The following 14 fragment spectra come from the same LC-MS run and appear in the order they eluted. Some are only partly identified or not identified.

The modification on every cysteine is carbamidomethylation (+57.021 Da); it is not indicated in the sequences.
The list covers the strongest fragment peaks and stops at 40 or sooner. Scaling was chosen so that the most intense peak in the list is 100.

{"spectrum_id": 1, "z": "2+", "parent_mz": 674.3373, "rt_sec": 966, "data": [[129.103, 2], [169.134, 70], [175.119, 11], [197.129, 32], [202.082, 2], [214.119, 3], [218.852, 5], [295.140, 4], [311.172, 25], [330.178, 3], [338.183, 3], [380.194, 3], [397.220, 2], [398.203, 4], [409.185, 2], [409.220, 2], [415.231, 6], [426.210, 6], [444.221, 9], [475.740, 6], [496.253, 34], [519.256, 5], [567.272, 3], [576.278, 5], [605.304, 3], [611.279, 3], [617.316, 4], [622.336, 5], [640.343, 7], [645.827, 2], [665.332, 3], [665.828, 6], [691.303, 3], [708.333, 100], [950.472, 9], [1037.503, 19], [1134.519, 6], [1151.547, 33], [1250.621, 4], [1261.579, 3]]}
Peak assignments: y1 = 175.119; y2 = 338.183; y3 = 409.220; y4 = 496.253; y5 = 611.279; y6 = 708.333; y7 = 950.472; y7++ = 475.740; y8 = 1037.503; y8++ = 519.256; y9 = 1151.547; y9++ = 576.278; y10 = 1250.621; b2 = 197.129; b3 = 311.172; b4 = 398.203; b5 = 640.343; y6-NH3 = 691.303; y9-NH3 = 1134.519; y9-H2O++ = 567.272; b4-H2O = 380.194; b5-H2O = 622.336; a2 = 169.134; parent-H2O++ = 665.332; parent-NH3++ = 665.828; internal NS = 202.082; internal VN = 214.119; internal SK(gg) = 330.178; internal NSK(gg)-H2O = 426.210; internal NSK(gg) = 444.221
Candidate peptides: {"PVNSK(gg)PDSAYR": "very strong"}
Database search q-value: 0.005
Organism: Homo sapiens

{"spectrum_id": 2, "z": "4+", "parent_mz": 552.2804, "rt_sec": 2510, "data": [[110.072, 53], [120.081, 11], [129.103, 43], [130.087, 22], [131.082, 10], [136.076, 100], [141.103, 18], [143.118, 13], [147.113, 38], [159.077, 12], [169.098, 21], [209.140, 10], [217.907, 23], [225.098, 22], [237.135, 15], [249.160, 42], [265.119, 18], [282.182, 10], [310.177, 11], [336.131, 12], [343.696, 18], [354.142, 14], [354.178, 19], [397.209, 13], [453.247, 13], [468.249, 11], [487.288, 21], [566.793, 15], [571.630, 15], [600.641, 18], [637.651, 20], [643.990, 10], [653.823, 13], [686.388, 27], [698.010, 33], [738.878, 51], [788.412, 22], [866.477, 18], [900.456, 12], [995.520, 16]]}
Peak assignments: y1 = 147.113; y2 = 310.177; y3 = 397.209; y4 = 468.249; y7 = 866.477; y8 = 995.520; y9++ = 566.793; y11++ = 653.823; y13++ = 738.878; y14++ = 788.412; y15+++ = 571.630; y16++ = 900.456; y16+++ = 600.641; y18+++ = 698.010; y1-H2O = 129.103; y1-NH3 = 130.087; a2 = 249.160; internal AS-CO = 131.082; internal AS = 159.077; internal HV-CO = 209.140; internal SH = 225.098; internal HV = 237.135; internal ESH-H2O = 336.131; internal ESH = 354.142; imm. H = 110.072; imm. Y = 136.076
Candidate peptides: {"IYESHVGISSHEGK(gg)VASYK isolated at M+1": "very strong"}
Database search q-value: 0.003
Organism: Homo sapiens

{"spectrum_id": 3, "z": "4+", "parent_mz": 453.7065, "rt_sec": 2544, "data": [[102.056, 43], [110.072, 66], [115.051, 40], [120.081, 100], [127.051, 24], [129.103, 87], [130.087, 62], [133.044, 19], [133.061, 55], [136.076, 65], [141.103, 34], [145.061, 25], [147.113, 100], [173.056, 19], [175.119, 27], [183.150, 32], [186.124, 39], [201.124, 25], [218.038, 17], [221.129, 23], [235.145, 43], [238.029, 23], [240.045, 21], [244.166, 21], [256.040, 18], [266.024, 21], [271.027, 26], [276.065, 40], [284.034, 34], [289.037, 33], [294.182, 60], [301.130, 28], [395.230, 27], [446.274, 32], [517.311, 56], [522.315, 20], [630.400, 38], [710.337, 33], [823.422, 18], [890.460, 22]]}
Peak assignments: y1 = 147.113; y2 = 294.182; y3 = 395.230; y6 = 710.337; y7 = 823.422; b2 = 173.056; y1-H2O = 129.103; y1-NH3 = 130.087; a2 = 145.061; imm. E = 102.056; imm. H = 110.072; imm. F = 120.081; imm. C(cam) = 133.044; imm. Y = 136.076
Candidate peptides: {"N(deam)GNCK(gg)YHLGEETFK": "moderate"}

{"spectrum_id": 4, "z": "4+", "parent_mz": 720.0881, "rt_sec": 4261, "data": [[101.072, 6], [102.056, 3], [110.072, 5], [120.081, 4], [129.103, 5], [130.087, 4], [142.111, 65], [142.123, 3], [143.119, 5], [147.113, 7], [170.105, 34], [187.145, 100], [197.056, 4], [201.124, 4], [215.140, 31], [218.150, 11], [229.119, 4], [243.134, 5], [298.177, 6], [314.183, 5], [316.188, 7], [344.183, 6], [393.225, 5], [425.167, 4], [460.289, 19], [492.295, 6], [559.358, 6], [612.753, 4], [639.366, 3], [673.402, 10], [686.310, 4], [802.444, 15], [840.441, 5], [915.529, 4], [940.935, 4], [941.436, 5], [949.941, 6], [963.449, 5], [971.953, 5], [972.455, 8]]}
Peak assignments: y3 = 393.225; y4 = 492.295; y5 = 639.366; y7 = 840.441; b2 = 229.119; a2 = 201.124; imm. E = 102.056; imm. H = 110.072; imm. F = 120.081
Candidate peptides: {"IDIHSCNHEAEK(gg)LGCSASNFVFAR isolated at M+1": "weak"}

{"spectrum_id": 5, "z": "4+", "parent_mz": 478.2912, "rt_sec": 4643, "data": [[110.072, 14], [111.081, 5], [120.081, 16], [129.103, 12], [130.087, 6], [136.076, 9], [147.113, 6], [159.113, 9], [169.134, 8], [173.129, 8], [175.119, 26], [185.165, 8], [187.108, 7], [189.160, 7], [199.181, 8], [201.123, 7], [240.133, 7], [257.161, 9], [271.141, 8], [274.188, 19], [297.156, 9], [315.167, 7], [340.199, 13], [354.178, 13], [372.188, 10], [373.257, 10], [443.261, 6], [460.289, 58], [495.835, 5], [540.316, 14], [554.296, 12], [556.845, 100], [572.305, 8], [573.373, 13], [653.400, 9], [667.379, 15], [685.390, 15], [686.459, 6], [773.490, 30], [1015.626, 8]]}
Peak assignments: y1 = 175.119; y2 = 274.188; y3 = 373.257; y4 = 460.289; y5 = 573.373; y6 = 686.459; y7 = 773.490; y8 = 1015.626; y9++ = 556.845; b2 = 372.188; b4 = 572.305; b5 = 685.390; y2-NH3 = 257.161; y4-NH3 = 443.261; b2-H2O = 354.178; b4-H2O = 554.296; b5-H2O = 667.379; internal SV-CO = 159.113; internal SI-CO = 173.129; internal SV = 187.108; internal SI = 201.123; internal PK(gg) = 340.199; internal LPK(gg)S = 540.316; internal PK(gg)SLI = 653.400
Candidate peptides: {"EK(gg)SIILPK(gg)SLISVVR": "strong"}
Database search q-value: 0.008
Organism: Homo sapiens

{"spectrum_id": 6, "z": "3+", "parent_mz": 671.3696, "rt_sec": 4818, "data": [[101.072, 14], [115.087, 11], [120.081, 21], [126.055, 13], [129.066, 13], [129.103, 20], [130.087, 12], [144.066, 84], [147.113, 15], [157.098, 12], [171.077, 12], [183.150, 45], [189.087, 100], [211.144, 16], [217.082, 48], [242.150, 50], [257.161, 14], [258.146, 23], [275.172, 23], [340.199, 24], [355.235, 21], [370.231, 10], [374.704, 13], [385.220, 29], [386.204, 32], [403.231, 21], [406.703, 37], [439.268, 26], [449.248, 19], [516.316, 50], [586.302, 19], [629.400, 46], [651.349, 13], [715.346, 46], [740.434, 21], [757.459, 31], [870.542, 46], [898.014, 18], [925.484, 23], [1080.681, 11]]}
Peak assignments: y1 = 147.113; y2 = 275.172; y3 = 403.231; y4 = 516.316; y5 = 629.400; y6 = 757.459; y7 = 870.542; y9 = 1080.681; y14++ = 898.014; b2 = 217.082; y1-H2O = 129.103; y1-NH3 = 130.087; y2-H2O = 257.161; y2-NH3 = 258.146; y3-H2O = 385.220; y3-NH3 = 386.204; y6-NH3 = 740.434; a2 = 189.087; internal PI-CO = 183.150; internal PI = 211.144; internal LQ = 242.150; internal PK(gg) = 340.199; internal ILQ = 355.235; internal PK(gg)V = 439.268; internal PK(gg)VM(ox) = 586.302; internal PK(gg)VM(ox)E = 715.346; imm. Q = 101.072
Candidate peptides: {"DTPK(gg)VM(ox)EPILQILQQK isolated at M+1": "very strong"}
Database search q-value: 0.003
Organism: Homo sapiens

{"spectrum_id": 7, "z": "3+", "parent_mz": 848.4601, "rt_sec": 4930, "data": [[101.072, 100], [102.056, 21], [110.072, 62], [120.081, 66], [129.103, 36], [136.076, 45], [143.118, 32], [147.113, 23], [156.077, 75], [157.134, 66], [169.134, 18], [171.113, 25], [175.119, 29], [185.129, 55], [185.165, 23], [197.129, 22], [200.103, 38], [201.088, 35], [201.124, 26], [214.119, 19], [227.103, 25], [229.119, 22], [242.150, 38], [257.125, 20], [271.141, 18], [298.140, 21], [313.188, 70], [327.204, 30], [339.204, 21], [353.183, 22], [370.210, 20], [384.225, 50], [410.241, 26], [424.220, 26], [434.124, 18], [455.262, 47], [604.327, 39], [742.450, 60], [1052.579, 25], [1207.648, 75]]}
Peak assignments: y1 = 156.077; y10 = 1207.648; y10++ = 604.327; b2 = 185.129; b3 = 313.188; b4 = 384.225; b5 = 455.262; a2 = 157.134; internal QAA = 271.141; internal PEA = 298.140; internal IQQ = 370.210; imm. Q = 101.072; imm. E = 102.056; imm. H = 110.072
Candidate peptides: {"ALQAAIQQLAEAQPEATAK(gg)NLLH": "strong"}
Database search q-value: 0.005
Organism: Homo sapiens

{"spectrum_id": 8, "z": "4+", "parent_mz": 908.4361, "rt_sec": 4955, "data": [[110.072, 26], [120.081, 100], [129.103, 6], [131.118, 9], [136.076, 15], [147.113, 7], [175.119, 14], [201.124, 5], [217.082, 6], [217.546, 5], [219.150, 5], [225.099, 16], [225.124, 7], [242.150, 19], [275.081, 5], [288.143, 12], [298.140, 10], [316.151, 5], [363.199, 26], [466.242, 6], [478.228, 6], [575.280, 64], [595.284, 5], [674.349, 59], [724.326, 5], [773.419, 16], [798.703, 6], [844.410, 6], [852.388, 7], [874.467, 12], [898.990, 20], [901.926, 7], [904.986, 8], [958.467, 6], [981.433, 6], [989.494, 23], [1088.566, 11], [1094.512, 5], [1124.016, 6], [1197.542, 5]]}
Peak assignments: y1 = 175.119; y3 = 363.199; y4 = 478.228; y5 = 575.280; y5++ = 288.143; y6 = 674.349; y7 = 773.419; y8 = 874.467; y9 = 989.494; y10 = 1088.566; b2 = 242.150; b13++ = 844.410; b14++ = 901.926; b15++ = 958.467; b18++ = 1124.016; b19++ = 1197.542; b19+++ = 798.703; b2-NH3 = 225.124; internal TV = 201.124; internal SE = 217.082; internal HS = 225.099; internal CN = 275.081; internal VDT-H2O = 298.140; internal VDT = 316.151; imm. H = 110.072; imm. F = 120.081; imm. Y = 136.076
Candidate peptides: {"LQEAK(gg)HSELYM(ox)QVDLGCNFFVDTVVPDTSR isolated at M+2": "strong"}
Organism: Homo sapiens

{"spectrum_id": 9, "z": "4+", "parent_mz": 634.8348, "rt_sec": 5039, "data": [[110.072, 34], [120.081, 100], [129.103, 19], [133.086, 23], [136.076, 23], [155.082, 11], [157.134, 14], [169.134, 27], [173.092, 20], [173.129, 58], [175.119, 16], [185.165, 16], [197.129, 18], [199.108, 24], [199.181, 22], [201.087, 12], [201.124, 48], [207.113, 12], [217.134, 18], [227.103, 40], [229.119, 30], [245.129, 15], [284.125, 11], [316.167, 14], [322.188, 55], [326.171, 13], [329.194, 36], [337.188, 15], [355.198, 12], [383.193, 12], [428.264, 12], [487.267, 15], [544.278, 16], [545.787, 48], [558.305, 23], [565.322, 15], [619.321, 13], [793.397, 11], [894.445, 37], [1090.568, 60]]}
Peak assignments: y1 = 175.119; y2 = 322.188; y5 = 793.397; y6 = 894.445; y8 = 1090.568; y8++ = 545.787; y9++ = 619.321; b2 = 201.087; b3-H2O = 284.125; b4-H2O = 383.193; a2 = 173.092; internal PFA = 316.167; internal K(gg)PF = 487.267; internal PFAID = 544.278; internal K(gg)PFA = 558.305; imm. F = 120.081
Candidate peptides: {"EATVK(gg)PFAIDIFPVTNK(gg)DFR": "weak"}

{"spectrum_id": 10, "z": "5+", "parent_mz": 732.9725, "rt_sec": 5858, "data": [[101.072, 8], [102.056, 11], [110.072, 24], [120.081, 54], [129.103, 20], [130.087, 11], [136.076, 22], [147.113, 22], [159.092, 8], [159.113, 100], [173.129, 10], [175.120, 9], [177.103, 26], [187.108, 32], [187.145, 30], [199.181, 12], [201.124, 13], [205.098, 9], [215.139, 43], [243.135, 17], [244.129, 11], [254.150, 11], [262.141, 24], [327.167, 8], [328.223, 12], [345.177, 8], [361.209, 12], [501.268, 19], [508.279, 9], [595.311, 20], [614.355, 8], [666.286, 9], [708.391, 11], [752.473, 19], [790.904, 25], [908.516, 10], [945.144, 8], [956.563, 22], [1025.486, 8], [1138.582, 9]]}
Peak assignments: y1 = 147.113; y2 = 262.141; y3 = 361.209; y4 = 508.279; y5 = 595.311; y6 = 708.391; y8 = 908.516; y14++ = 790.904; b2 = 187.108; b3 = 244.129; b4 = 345.177; y1-H2O = 129.103; y1-NH3 = 130.087; b4-H2O = 327.167; a2 = 159.113; internal SI-CO = 173.129; internal TL-CO = 187.145; internal SI = 201.124; internal TL = 215.139; internal LE = 243.135; imm. E = 102.056; imm. H = 110.072; imm. F = 120.081; imm. Y = 136.076
Candidate peptides: {"SVGTLEEIIDDNHAIVSTSVGSEHYVSILSFVDK": "strong"}
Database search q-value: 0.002
Organism: Homo sapiens

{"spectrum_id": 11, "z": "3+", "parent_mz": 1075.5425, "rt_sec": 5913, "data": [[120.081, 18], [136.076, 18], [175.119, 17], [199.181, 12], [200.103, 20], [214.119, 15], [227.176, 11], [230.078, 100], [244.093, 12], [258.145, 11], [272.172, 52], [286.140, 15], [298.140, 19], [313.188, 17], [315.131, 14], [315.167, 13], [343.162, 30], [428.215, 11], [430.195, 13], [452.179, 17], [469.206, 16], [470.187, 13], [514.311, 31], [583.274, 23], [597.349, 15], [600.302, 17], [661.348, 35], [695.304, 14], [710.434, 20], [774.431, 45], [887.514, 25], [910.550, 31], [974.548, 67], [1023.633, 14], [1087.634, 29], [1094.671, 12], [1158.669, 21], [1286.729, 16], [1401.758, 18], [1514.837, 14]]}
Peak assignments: y1 = 175.119; y2 = 272.172; y5 = 774.431; y6 = 887.514; y7 = 974.548; y8 = 1087.634; y5-CH4SO = 710.434; y7-CH4SO = 910.550; y8-CH4SO = 1023.633; internal IAQ = 313.188; internal QVD = 343.162; internal DIAQ = 428.215; imm. Y = 136.076
Candidate peptides: {"GIYKDDIAQVDYVEPSQN(deam)TISLK(gg)M(ox)IPR": "very weak", "GIYKDDIAQ(deam)VDYVEPSQNTISLK(gg)M(ox)IPR": "very weak", "GIYKDDIAQVDYVEPSQ(deam)NTISLK(gg)M(ox)IPR": "very weak"}

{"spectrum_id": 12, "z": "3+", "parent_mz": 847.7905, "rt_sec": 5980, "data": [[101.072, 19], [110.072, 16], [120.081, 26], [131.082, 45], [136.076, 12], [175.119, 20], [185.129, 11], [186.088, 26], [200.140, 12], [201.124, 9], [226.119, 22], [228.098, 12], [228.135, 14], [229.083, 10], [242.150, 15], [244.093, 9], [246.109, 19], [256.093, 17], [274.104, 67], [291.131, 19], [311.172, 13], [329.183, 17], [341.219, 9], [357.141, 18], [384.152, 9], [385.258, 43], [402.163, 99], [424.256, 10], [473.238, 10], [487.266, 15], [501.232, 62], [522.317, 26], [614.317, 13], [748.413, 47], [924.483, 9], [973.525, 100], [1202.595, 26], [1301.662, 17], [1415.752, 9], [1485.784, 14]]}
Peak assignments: y1 = 175.119; b12 = 1301.662; b14 = 1485.784; imm. Q = 101.072; imm. Y = 136.076
Candidate peptides: {"AVYALPSWGRAELALSLLQETPR": "very weak", "ARPPPYTGVWLDDRKICAIGVR isolated at M+1": "very weak"}

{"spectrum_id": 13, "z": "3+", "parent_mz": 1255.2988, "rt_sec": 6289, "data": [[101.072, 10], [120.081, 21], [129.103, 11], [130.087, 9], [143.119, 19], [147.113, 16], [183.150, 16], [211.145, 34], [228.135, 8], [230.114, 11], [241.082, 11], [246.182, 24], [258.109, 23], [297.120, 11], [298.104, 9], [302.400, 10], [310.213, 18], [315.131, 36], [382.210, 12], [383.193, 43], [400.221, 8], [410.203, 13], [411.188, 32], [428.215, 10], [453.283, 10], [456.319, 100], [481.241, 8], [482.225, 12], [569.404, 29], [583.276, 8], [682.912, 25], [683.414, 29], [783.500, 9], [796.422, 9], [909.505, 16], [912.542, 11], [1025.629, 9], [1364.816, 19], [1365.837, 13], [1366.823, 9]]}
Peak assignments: y1 = 147.113; y2 = 246.182; y4 = 456.319; y5 = 569.404; y7 = 783.500; y8 = 912.542; y9 = 1025.629; y11 = 1364.816; y11++ = 682.912; b2 = 258.109; b3 = 315.131; b4 = 428.215; y1-H2O = 129.103; y1-NH3 = 130.087; b2-NH3 = 241.082; b3-H2O = 297.120; b3-NH3 = 298.104; b4-H2O = 410.203; b4-NH3 = 411.188; b5-H2O = 481.241; b5-NH3 = 482.225; b6-NH3 = 583.276; a1 = 101.072; a2 = 230.114; a4 = 400.221; internal IP-CO = 183.150; internal IP = 211.145; internal LN = 228.135; internal PLV = 310.213; internal PK(gg)L = 453.283; internal PK(gg)LEVD = 796.422; imm. F = 120.081; y11++ iso1 = 683.414
Candidate peptides: {"QEGIATSDNFM(ox)QAFLNVLDQCPK(gg)LEVDIPLVK isolated at M+1": "strong"}
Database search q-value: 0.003
Organism: Homo sapiens

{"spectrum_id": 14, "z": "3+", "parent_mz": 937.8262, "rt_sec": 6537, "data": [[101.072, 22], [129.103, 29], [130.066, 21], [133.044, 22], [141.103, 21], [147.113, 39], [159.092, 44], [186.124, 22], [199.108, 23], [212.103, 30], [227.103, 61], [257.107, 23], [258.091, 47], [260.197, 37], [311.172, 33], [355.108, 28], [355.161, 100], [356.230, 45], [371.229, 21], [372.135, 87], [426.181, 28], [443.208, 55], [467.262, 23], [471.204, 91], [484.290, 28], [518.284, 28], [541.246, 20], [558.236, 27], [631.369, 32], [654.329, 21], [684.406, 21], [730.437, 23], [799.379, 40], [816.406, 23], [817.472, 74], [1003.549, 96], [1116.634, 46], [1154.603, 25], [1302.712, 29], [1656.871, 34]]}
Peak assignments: y1 = 147.113; y2 = 260.197; y4 = 518.284; y5 = 631.369; y6 = 730.437; y7 = 817.472; y8 = 1003.549; y9 = 1116.634; y10 = 1302.712; y13 = 1656.871; b2 = 258.091; b3 = 372.135; b4 = 471.204; b5 = 558.236; b7 = 799.379; b9 = 1154.603; y1-H2O = 129.103; y3-H2O = 371.229; b3-NH3 = 355.108; a1 = 133.044; a4 = 443.208; internal PE-CO = 199.108; internal PN = 212.103; internal PE = 227.103; internal PNV = 311.172; internal PEQ = 355.161; internal K(gg)L = 356.230; internal LQK(gg) = 484.290; internal PEQW = 541.246; internal PEQWL = 654.329; imm. Q = 101.072; imm. W = 159.092
Candidate peptides: {"CPNVSLQK(gg)LPEQWLWSVLEEIK isolated at M+1": "very strong"}
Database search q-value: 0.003
Organism: Homo sapiens

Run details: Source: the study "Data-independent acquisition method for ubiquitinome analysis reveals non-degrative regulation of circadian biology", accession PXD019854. Material from Homo sapiens was analysed. The study develops a data-independent acquisition workflow for antibody-enriched diGly (ubiquitin remnant) peptides and applies it to TNF signaling and the circadian ubiquitinome in human cell lines. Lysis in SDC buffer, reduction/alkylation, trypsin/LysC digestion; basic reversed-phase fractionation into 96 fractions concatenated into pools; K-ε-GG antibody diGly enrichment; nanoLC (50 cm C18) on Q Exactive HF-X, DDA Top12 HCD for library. Sample conditions: strain: U2OS; material: cells; treatment: MG132 (proteasome inhibitor); dose: 10 µM; time: 4 h; medium: DMEM with 10% fetal bovine serum; extract: diGly (K-ε-GG) antibody enrichment; fraction: pool P1. Cleaved with trypsin. Fragmentation type: HCD.